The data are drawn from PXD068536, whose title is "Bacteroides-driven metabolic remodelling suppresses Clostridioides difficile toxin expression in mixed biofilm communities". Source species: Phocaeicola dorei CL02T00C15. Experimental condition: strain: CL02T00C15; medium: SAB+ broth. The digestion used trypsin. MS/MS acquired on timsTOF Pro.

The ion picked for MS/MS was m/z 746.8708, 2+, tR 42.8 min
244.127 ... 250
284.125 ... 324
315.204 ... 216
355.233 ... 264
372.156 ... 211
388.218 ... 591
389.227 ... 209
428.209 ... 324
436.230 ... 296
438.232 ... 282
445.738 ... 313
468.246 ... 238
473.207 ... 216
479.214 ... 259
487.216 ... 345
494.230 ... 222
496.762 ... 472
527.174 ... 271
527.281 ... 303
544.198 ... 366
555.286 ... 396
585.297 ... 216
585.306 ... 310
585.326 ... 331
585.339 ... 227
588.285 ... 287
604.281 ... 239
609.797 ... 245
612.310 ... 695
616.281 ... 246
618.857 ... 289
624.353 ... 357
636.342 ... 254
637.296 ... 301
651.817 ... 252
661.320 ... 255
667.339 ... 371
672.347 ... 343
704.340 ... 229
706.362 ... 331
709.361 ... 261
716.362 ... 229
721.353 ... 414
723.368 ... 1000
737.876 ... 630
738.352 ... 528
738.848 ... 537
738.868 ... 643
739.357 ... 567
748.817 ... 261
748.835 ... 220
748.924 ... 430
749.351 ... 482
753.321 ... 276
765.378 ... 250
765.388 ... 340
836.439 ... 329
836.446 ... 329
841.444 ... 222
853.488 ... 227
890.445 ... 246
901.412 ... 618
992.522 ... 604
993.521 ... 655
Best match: GDGNEALLSFTPGSK
Probability: 90%
Modified residues: none | Elemental formula: C64H101N17O24 | Calculated mass: 1491.7205 Da | Intensity explained: 24% | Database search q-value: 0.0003 | Stretches of unproven order: G1-A6, F10-T11, P12-K15
What each peak is:
723.368: y7
737.876: parent-H2O 2+
388.218: y4
739.357: parent-NH3 2+ iso2
738.848: parent-NH3 2+ iso1
738.352: parent-NH3 2+
544.198: b6
836.446: y8
527.174: b6-NH3
709.361: y14-H2O 2+
636.342: y6